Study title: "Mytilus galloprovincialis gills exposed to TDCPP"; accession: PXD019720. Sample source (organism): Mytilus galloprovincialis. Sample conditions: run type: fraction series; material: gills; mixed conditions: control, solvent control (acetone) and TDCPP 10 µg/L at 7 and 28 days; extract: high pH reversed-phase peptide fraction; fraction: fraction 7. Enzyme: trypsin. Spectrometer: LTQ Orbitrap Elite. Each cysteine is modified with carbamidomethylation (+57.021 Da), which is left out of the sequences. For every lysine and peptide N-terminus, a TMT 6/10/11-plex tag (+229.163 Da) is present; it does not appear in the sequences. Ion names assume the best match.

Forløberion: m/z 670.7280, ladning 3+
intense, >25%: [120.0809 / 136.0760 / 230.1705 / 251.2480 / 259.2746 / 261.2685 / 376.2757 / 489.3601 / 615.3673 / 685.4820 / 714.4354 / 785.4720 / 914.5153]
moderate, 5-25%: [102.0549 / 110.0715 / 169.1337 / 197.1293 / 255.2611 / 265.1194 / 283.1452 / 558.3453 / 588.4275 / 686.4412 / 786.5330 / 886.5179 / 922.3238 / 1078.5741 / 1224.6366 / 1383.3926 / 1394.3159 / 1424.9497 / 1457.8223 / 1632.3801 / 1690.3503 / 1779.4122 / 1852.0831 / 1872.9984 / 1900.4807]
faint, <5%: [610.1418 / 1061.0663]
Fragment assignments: 102.0549 immonium E | 120.0809 immonium F | 136.0760 immonium Y | 169.1337 int(PV-CO) | 197.1293 int(PV) | 230.1705 intact tag | 376.2757 y_1 | 489.3601 y_2 | 558.3453 b_4 | 588.4275 y_3 | 615.3673 b_5 | 685.4820 y_4 | 686.4412 a_6 | 714.4354 b_6 | 785.4720 b_7 | 786.5330 y_5 | 886.5179 a_8 | 914.5153 b_8 | 1224.6366 b_10
Putative IDs: {"GSALGVAEYFTPVLK": 0.99}
Modifications: only the fixed ones; Molecular formula: C89[13C]8H154N18[15N]2O25; Precursor error: +0.9 ppm; Share of listed intensity explained: 73%; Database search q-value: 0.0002; Source protein: Ubiquitin-like-conjugating enzyme ATG3 (MGAL_10B008889, A0A8B6HFH4); Position in protein: 10-24; Protein's organism: Mytilus galloprovincialis; Residues whose order the peaks leave open: G1-L4, Y9-F10